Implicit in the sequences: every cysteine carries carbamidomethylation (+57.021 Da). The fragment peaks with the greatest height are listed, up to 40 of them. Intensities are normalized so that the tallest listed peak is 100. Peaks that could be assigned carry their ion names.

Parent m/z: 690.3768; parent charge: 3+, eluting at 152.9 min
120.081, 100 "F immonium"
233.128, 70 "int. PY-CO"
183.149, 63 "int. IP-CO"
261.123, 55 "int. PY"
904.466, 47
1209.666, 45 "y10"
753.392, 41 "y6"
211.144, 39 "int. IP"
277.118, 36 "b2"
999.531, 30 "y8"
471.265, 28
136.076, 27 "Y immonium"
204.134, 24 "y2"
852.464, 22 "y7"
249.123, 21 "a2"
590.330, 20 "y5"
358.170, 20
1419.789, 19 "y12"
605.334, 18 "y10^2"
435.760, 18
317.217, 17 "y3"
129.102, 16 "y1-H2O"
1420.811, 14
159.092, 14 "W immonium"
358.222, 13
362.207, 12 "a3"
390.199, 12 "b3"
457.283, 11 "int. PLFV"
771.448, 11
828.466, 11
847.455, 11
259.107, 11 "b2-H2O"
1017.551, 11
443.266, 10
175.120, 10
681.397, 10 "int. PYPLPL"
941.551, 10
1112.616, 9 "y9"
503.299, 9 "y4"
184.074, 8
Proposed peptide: (fo)-TFIPYPLPLFVYSWIGK - medium, 70% or T(fo)FIPYPLPLFVYSWIGK - very low, 10% or anything else - very low, 20%
Protein: NADH dehydrogenase [ubiquinone] 1 alpha subcomplex subunit 9, mitochondrial (Ndufa9, Q9DC69)
Organism: Mus musculus

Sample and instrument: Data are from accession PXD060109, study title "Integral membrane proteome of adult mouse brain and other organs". The sample was taken from Mus musculus. Experimental condition: genotype: wild type; material: skeletal muscle; extract: integral membrane fraction (carbonate-extracted); time: adult. The protease here was trypsin.